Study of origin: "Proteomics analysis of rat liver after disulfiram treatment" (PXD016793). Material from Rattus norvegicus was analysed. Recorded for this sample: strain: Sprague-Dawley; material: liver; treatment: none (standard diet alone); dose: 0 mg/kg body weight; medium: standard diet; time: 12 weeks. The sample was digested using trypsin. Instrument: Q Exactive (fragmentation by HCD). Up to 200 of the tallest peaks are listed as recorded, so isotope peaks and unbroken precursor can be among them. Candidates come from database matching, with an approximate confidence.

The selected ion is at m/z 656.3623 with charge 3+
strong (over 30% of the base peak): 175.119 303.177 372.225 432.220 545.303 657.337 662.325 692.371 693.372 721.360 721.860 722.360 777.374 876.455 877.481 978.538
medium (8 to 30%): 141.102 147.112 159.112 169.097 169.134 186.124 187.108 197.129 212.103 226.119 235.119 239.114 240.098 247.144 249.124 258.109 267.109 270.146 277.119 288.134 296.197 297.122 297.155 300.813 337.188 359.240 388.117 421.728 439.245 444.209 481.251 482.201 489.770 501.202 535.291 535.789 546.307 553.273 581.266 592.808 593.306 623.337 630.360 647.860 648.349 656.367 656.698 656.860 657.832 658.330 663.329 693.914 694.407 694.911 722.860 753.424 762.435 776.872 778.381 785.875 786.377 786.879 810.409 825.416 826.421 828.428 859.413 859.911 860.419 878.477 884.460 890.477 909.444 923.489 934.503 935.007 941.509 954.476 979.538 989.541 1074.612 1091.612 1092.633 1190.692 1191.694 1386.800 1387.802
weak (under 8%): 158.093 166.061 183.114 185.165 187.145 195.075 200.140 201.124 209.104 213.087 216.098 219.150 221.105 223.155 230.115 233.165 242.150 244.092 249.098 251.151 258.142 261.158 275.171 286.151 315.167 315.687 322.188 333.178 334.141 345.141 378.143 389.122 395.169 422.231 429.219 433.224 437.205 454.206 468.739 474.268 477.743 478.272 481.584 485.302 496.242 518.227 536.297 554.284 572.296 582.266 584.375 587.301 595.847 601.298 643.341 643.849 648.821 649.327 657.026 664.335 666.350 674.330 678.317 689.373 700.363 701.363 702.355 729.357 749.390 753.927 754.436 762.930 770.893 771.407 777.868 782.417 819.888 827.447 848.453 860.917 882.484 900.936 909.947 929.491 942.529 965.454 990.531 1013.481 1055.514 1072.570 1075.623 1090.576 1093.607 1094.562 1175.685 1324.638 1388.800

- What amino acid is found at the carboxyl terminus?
  The residue is arginine (R).

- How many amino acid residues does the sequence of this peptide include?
  The peptide has 17 residues.

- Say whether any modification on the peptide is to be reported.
  Yes, carbamidomethylation on K11.

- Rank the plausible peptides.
  VSQEHPVVLTK(+57.02)FIEGAR 90%

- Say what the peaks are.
  692.371 y6, 175.119 y1, 545.303 y5, 693.372 y6 M+1, 978.538 y8, 303.177 y3, 432.220 y4, 876.455 b8, 877.481 y7, 169.097 b2-H2O, 693.914 y12++, 1091.612 y9, 1386.800 y12, 581.266 b5, 239.114 internal EH-CO, 553.273 a5, 197.129 internal PV, 546.307 y5 M+1, 989.541 b9, 235.119 internal HP, 979.538 y8 M+1, 1190.692 y10, 169.134 internal PV-CO, 1387.802 y12 M+1, 159.112 a2, 267.109 internal EH, 296.197 internal PVV, 762.435 y13++, 482.201 internal SQEH, 878.477 y7 M+1, 258.109 internal QE, 481.251 y8-NH3++, 935.007 y16++ M+1, 934.503 y16++, 187.108 b2, 439.245 y7++, 297.155 b3-H2O, 444.209 b4, 1191.694 y10 M+1, 753.424 y13-H2O++, 240.098 internal QE-H2O, 489.770 y8++, 623.337 y16+++, 1072.570 b10-H2O, 1090.576 b10, 216.098 internal SQ, 249.098 internal EH-H2O, 678.317 b6, 158.093 y1-NH3, 1388.800 y12 M+2, 230.115 internal QE-CO, 345.141 internal SQE, 433.224 y4 M+1, 261.158 internal FI, 595.847 y10++, 395.169 internal QEH, 233.165 internal FI-CO, 753.927 y13-H2O++ M+1, 582.266 b5 M+1, 286.151 y3-NH3, 882.484 y15-NH3++, 315.167 b3, 762.930 y13++ M+1